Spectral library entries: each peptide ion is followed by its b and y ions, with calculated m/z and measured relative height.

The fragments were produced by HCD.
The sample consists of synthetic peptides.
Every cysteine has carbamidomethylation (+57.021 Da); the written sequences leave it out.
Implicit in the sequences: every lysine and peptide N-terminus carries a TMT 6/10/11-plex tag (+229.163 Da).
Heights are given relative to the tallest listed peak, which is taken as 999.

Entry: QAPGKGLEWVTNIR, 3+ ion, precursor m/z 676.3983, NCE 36
175.119	529	y1
288.203	71	y2
358.229	635	b1
402.246	59	y3
429.266	552	b2
470.803	141	b5 2+
499.313	118	b6 2+
503.294	129	y4
526.319	35	b3
555.855	176	b7 2+
602.362	118	y5
620.377	752	b8 2+
713.416	447	b9 2+
722.927	35	y10 2+
751.438	82	y11 2+
762.951	247	b10 2+
788.441	282	y6
799.964	999	y12 2+
813.474	223	b11 2+
835.483	588	y13 2+
870.496	282	b12 2+
917.484	176	y7
927.038	247	b13 2+
1030.568	47	y8
1087.589	176	y9

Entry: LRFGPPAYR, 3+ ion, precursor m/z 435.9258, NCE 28
175.119	529	y1
250.181	380	b2 2+
253.640	40	y4 2+
302.166	460	y5 2+
323.716	50	b3 2+
330.677	40	y6 2+
338.182	40	y2
343.254	50	b1
352.226	290	b4 2+
400.753	170	b5 2+
409.219	90	y3
449.279	110	b6 2+
482.262	20	y8 2+
484.798	969	b7 2+
506.272	999	y4
566.329	709	b8 2+
603.325	320	y5
660.346	150	y6
807.415	80	y7
968.588	30	b7

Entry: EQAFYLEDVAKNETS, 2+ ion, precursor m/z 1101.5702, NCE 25
359.213	270	b1
487.271	270	b2
558.308	370	b3
705.377	490	b4
807.441	250	y5
868.440	390	b5
876.982	729	b11 2+
878.478	330	y6
934.004	320	b12 2+
977.547	689	y7
981.524	270	b6
998.525	929	b13 2+
1049.049	999	b14 2+
1110.567	290	b7
1221.616	270	y9
1225.594	460	b8
1324.662	160	b9
1334.700	200	y10
1395.699	50	b10
1497.763	80	y11
1644.832	50	y12

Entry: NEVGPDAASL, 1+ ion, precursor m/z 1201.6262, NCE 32
219.134	20	y2
344.213	230	b1
473.256	999	b2
572.324	809	b3
573.288	50	y6
629.346	460	b4
630.309	40	y7
726.398	30	b5
729.378	20	y8
841.425	839	b6
912.462	340	b7
983.500	320	b8
1070.532	130	b9

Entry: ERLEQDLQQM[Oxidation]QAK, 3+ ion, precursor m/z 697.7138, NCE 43
258.161	120	b2 2+
314.703	10	b3 2+
359.213	70	b1
376.276	410	y1
379.224	160	b4 2+
443.253	90	b5 2+
447.313	360	y2
500.767	999	b6 2+
515.314	30	b2
557.309	80	b7 2+
575.371	120	y3
621.338	140	b8 2+
685.367	40	b9 2+
722.407	10	y4
757.441	40	b4
885.499	20	b5
1000.526	180	b6
1113.610	30	b7
1241.669	20	b8

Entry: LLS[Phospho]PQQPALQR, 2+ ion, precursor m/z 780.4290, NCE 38
175.119	360	y1
303.178	70	y2
343.254	819	b1
416.262	50	y3
456.338	360	b2
469.264	10	y8 2+
487.299	30	y4
584.352	440	y5
712.410	120	y6
840.469	40	y7
848.448	30	b5
937.521	999	y8
976.507	50	b6

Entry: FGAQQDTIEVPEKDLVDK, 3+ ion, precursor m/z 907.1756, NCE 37
376.276	999	y1
377.239	250	b1
434.260	187	b2
491.303	250	y2
505.297	333	b3
588.374	208	y6 2+
590.371	146	y3
633.356	375	b4
652.895	21	y7 2+
701.421	874	y8 2+
703.455	375	y4
750.956	291	y9 2+
761.414	166	b5
815.477	104	y10 2+
818.482	166	y5
872.019	42	y11 2+
876.441	541	b6
922.543	187	y12 2+
951.522	62	b13 2+
977.489	312	b7
980.056	42	y13 2+
1009.036	291	b14 2+
1044.085	42	y14 2+
1065.578	62	b15 2+
1090.573	166	b8
1108.115	21	y15 2+
1115.112	62	b16 2+
1143.633	21	y16 2+
1172.144	62	y17 2+
1172.625	250	b17 2+
1219.616	437	b9
1304.783	21	y7
1318.684	250	b10
1401.835	375	y8
1500.904	42	y9
1544.779	21	b12
1629.946	42	y10